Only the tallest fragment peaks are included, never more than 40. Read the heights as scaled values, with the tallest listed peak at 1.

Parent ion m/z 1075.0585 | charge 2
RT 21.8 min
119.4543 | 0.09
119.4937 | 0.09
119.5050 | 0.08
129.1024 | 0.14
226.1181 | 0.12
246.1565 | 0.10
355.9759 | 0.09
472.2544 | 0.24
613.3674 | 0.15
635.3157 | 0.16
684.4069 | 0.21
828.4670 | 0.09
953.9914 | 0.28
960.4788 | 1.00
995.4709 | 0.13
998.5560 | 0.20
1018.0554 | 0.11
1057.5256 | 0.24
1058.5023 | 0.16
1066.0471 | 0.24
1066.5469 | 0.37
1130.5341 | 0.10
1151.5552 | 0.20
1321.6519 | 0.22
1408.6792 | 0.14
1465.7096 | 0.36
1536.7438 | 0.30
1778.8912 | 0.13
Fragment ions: {"246.1565": "y2 +AR", "472.2544": "y4 +PE", "635.3157": "y5 +Y", "995.4709": "y8 +TMQ", "1151.5552": "y10 +GV", "1321.6519": "y12 +GI", "1408.6792": "y13 +S", "1465.7096": "y14 +G", "1536.7438": "y15 +A", "1778.8912": "y17 +EL", "953.9914": "y18++ +K", "1018.0554": "y19++ +K", "613.3674": "b5", "684.4069": "b6 +A", "828.4670": "b8 +GS", "998.5560": "b10 +GI", "226.1181": "b2-NH3", "1066.0471": "precursor-H2O++", "1066.5469": "precursor-NH3++"}
Potential peptides:
- NKKELAGSGIGVTMQYPEAR: 99%
Elemental formula: C92H153N27O30S
Calculated monoisotopic mass: 2148.0997 Da
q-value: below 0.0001
Protein's organism: Akkermansia muciniphila
Residues whose order the peaks leave open: E4-L5, G9-I10, G11-V12, T13-Q15, P17-E18, A19-R20

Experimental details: The sample was obtained from Akkermansia muciniphila ATCC BAA-835. Proteins were digested with trypsin. Instrument = Orbitrap Exploris 480; fragmentation = HCD.